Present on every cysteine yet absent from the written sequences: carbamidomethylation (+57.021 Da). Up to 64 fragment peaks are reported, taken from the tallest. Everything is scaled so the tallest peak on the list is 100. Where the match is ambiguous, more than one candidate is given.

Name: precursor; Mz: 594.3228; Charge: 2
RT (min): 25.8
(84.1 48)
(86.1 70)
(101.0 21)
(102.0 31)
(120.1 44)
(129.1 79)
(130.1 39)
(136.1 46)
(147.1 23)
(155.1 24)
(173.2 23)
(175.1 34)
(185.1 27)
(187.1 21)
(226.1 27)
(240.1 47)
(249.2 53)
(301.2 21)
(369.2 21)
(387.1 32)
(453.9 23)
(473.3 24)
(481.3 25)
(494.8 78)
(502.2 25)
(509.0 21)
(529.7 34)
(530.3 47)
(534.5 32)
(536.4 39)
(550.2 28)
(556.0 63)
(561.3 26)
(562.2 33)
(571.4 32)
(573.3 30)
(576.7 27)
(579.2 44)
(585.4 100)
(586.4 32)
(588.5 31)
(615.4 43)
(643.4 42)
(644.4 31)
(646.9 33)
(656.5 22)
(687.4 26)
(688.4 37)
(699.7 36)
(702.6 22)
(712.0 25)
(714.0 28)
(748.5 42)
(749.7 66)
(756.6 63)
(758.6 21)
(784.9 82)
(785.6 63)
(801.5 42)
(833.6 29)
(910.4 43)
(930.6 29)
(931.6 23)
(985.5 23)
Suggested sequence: TTASAIIGPSGGR (confidence 0.90)
Mods: none
Calculated mass: 1186.6306 Da
Precursor mass error: +0.4 ppm
Bonds covered: 5 of 12
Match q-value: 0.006
Precursor neutral mass: 1186.631 Da
Stretches of unproven order: A3-A5, P9-R13
Ions assigned: imm(L/I) (86.1), y1 or a2 (175.1), b2-H2O (185.1), y5 (473.3), y6 (530.3), parent-H2O^2+ (585.4), y7 (643.4), y8 (756.6), y11 (985.5)

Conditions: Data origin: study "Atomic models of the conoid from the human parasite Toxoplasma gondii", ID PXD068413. The origin of the sample is Toxoplasma gondii. Protease for the digest: trypsin. Mass spectrometer used: Orbitrap Eclipse. Fragments were measured at unit resolution, so match them within 0.5 m/z.